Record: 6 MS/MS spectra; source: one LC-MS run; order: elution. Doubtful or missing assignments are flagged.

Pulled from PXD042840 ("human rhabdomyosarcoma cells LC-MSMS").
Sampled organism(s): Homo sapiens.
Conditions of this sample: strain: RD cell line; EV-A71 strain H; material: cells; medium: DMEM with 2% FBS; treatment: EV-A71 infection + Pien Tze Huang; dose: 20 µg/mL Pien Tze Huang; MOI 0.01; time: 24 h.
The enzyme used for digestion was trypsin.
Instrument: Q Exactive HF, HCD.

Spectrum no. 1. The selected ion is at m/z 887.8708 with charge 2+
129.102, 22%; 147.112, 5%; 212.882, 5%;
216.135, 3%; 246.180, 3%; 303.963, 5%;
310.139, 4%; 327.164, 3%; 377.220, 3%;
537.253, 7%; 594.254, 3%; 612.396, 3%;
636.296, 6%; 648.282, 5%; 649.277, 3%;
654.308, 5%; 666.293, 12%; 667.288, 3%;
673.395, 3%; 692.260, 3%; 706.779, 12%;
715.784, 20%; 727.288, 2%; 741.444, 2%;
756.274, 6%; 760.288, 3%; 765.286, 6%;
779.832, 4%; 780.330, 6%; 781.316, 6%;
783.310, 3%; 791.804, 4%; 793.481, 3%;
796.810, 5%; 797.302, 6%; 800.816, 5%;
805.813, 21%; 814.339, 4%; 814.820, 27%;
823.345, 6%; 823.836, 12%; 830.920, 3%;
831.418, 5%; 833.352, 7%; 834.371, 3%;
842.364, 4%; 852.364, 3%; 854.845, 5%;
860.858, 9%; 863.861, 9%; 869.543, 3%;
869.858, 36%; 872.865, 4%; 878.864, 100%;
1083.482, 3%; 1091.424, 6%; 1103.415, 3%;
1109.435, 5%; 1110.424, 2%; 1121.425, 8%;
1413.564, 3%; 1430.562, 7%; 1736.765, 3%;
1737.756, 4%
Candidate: ESKPPDSSKDEC(cam)MVK + a calcium ion in place of two protons (+37.947 Da) (site open)
Probability: 0.90
Interpreted peaks: 129.102 y1-H2O, 147.112 y1, 216.135 internal SK, 246.180 y2, 327.164 b3-H2O, 377.220 y3, 537.253 y4, 648.282 y5-H2O, 649.277 y5-NH3, 666.293 y5, 692.260 b6, 706.779 y12-H2O++, 715.784 y12++, 756.274 b13-H2O++, 765.286 b13++, 779.832 y13++, 780.330 y13++ isotope, 781.316 y6, 805.813 b14-H2O++, 814.339 y14-H2O++, 814.820 b14++, 823.345 y14++, 878.864 p-H2O++, 1083.482 y9, 1091.424 b10-H2O, 1109.435 b10, 1430.562 y12

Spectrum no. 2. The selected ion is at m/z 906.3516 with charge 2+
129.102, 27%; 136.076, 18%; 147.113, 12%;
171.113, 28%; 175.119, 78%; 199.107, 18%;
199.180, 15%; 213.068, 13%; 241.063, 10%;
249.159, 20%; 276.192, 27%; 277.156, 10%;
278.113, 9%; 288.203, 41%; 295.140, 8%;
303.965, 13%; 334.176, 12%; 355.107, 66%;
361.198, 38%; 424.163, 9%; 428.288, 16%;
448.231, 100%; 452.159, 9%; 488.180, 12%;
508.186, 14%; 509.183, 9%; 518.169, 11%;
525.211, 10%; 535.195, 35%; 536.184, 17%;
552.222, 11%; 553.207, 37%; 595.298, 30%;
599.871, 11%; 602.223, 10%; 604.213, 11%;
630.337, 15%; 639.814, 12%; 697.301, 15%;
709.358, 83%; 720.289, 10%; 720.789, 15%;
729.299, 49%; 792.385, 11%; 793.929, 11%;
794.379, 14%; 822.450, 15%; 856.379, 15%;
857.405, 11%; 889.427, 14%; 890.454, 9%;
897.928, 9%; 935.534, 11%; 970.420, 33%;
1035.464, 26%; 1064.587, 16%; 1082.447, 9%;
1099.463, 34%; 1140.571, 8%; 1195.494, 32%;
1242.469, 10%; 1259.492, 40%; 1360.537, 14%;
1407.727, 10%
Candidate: C(pyrocam)PNPTC(cam)ENM(ox)NFSWR
Probability: 0.75
Interpreted peaks: 171.113 internal PT-CO, 175.119 y1, 199.107 internal PT, 213.068 a2, 241.063 b2, 355.107 b3, 361.198 y2, 424.163 a4, 448.231 y3, 452.159 b4, 488.180 internal PTC(cam)E, 525.211 a5, 535.195 b5-H2O, 536.184 b5-NH3, 553.207 b5, 595.298 y4, 602.223 internal PTC(cam)EN, 697.301 y11-CH4SO++, 720.289 y11-H2O++, 720.789 y11-NH3++, 729.299 y11++, 856.379 y6, 970.420 y7, 1035.464 y8-CH4SO, 1099.463 y8, 1195.494 y9-CH4SO, 1242.469 y9-NH3, 1259.492 y9, 1360.537 y10

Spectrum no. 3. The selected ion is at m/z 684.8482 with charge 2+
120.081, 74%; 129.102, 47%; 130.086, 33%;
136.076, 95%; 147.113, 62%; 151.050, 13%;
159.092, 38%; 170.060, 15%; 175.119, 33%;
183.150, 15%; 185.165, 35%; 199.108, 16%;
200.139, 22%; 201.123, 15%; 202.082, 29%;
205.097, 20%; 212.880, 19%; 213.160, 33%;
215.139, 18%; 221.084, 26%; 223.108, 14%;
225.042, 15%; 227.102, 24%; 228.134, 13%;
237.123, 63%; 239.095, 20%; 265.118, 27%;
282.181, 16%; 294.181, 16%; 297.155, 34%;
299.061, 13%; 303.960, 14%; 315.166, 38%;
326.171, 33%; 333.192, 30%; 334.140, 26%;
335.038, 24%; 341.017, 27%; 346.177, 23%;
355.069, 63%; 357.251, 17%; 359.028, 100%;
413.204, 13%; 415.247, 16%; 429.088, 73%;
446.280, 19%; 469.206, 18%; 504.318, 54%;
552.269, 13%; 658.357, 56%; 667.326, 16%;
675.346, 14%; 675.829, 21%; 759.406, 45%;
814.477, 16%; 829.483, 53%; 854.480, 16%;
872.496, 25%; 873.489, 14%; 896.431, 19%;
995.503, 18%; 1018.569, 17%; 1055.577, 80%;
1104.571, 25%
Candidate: TYS(-h2o)YLTPDLWK
Probability: 0.85
Molecular formula: C67H93N13O18
Calculated monoisotopic mass: 1367.6762 Da
Interpreted peaks: 129.102 y1-H2O, 130.086 y1-NH3, 136.076 immonium Y, 147.113 y1, 159.092 immonium W, 237.123 a2, 265.118 b2, 326.171 internal PDL, 333.192 y2, 334.140 b3, 346.177 internal S(-h2o)YL, 446.280 y3, 658.357 y5, 759.406 y6, 854.480 y7-H2O, 872.496 y7, 1104.571 y9

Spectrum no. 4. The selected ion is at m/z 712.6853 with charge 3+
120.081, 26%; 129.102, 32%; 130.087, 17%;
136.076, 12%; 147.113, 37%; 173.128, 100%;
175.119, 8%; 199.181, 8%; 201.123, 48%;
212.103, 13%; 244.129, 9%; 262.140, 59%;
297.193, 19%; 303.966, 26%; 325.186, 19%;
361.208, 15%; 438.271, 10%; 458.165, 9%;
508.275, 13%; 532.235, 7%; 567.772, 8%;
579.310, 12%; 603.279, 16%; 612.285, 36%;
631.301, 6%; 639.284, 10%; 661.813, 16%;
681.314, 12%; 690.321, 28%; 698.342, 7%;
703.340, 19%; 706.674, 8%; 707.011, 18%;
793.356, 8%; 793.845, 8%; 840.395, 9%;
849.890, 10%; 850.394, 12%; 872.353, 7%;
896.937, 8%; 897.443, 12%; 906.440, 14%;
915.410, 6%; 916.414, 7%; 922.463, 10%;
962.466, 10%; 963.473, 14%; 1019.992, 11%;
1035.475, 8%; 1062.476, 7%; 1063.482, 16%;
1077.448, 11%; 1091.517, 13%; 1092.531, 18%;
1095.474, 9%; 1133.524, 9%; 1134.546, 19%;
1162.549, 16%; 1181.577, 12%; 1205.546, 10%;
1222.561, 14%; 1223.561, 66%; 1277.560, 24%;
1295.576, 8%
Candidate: PGGLLLGDVAPNFEANTTVGR with a calcium ion in place of two protons (+37.947 Da) (unlocalised)
Probability: 0.25
Interpreted peaks: 120.081 immonium F, 175.119 y1, 212.103 b3, 297.193 a4, 325.186 b4, 438.271 b5, 706.674 p-H2O+++, 707.011 p-NH3+++, 793.356 y15++, 849.890 y16++, 850.394 y16++ isotope, 906.440 y17++, 1019.992 y20++, 1091.517 y10-NH3

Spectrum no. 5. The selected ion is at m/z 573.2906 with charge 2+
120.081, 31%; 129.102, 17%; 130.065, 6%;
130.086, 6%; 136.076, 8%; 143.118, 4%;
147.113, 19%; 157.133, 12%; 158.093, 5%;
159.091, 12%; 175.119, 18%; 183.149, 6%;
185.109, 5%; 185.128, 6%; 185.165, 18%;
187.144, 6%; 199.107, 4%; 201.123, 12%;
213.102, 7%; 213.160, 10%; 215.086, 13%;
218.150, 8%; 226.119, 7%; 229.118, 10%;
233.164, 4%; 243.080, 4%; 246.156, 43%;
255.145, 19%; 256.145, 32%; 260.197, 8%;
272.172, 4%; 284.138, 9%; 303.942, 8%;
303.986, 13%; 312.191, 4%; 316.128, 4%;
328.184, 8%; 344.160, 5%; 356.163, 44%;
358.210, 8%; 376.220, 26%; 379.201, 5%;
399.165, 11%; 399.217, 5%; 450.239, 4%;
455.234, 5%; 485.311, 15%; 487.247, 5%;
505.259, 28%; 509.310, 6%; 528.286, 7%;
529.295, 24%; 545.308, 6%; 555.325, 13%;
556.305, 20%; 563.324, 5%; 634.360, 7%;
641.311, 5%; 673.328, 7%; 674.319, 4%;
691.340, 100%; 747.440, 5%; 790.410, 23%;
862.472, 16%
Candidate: C(pyrocam)VLVWEGTAK
Probability: 0.75
Interpreted peaks: 129.102 y1-H2O, 130.086 y1-NH3, 147.113 y1, 159.091 immonium W, 185.165 internal VL-CO, 201.123 y2-NH3, 213.160 internal VL, 215.086 a2, 218.150 y2, 243.080 b2, 316.128 internal WE, 356.163 b3, 358.210 y4-H2O, 376.220 y4, 455.234 b4, 487.247 y5-H2O, 505.259 y5, 641.311 b5, 673.328 y6-H2O, 674.319 y6-NH3, 691.340 y6, 790.410 y7

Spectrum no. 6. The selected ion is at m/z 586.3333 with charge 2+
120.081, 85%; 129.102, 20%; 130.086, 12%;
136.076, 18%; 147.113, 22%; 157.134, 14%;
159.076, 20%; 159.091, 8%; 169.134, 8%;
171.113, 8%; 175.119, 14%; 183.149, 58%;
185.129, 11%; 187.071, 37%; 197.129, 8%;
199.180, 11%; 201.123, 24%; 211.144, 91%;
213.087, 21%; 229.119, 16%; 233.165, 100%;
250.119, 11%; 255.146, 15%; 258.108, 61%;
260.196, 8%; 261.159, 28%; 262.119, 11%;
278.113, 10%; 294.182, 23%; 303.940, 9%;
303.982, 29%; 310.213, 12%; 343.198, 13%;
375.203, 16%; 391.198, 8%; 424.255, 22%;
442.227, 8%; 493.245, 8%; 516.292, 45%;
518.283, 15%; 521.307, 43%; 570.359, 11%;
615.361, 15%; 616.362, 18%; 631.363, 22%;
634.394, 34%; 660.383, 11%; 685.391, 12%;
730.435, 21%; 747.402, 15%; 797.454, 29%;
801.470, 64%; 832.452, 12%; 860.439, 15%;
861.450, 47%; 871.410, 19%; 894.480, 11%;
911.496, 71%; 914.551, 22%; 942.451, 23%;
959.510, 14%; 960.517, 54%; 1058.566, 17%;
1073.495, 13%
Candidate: N(deam)AAIAVLEELK
Probability: 0.98
Molecular formula: C52H90N12O18
Calculated monoisotopic mass: 1170.6496 Da
Interpreted peaks: 129.102 y1-H2O, 130.086 y1-NH3, 147.113 y1, 159.076 a2, 187.071 b2, 258.108 b3, 260.196 y2, 442.227 b5, 518.283 y4, 631.363 y5, 730.435 y6, 801.470 y7, 914.551 y8